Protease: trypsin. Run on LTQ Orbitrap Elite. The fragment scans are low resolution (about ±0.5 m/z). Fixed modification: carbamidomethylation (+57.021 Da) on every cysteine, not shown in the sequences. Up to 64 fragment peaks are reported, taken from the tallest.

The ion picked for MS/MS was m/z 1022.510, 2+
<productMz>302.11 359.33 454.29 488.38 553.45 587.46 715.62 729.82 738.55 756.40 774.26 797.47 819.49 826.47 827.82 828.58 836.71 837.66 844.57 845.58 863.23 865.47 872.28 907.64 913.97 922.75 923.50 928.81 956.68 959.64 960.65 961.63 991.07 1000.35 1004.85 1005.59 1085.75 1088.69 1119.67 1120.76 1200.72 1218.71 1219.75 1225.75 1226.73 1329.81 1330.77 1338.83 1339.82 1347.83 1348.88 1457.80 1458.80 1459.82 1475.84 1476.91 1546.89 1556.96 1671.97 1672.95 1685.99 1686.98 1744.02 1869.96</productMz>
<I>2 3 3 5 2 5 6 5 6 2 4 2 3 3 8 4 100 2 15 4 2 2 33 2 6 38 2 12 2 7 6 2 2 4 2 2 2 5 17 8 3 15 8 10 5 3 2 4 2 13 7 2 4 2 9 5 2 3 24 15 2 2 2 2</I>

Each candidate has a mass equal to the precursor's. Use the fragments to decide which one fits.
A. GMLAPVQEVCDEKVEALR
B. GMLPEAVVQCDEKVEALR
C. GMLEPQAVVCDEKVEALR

The answer is A, GMLAPVQEVCDEKVEALR. Matched ions (b and y): 25 for A, 19 for B and 20 for C.

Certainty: 99%
Fragment assignments: y14^2 (836.71); y15^2 (872.28); y14 (1671.97); y9 (1119.67); y14 M+1 (1672.95); y10 (1218.71); y7 (844.57); y11 (1347.83); y16^2 (928.81); y12 (1475.84); y14-H2O^2 (827.82); y10 M+1 (1219.75); y9 M+1 (1120.76); y11 M+1 (1348.88); y8 (959.64); y12^2 (738.55); y6 (715.62); y4 (488.38); y12 M+1 (1476.91); y5 (587.46); y7 M+1 (845.58); y12-NH3 (1458.80); b8 (826.47); y3 (359.33); y15-H2O^2 (863.23); b17 (1869.96); b15 (1685.99); b15 M+1 (1686.98); y12-NH3 M+1 (1459.82); b9-H2O (907.64)